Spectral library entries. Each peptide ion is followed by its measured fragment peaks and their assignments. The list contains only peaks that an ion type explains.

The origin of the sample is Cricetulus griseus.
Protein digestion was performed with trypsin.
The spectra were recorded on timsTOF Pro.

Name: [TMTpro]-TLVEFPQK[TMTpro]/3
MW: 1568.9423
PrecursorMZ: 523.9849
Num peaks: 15
120.082 100 immonium F
373.186 2 FPQ internal
378.265 4 a1
406.265 14 b1
451.321 19 y1
491.348 5 a2
501.335 4 b2-H2O
519.344 43 b2
562.348 14 y2-NH3
579.377 23 y2
590.414 2 a3
618.412 19 b3
676.427 15 y3
719.459 2 a4
747.453 21 b4
Confidence in the match: 99%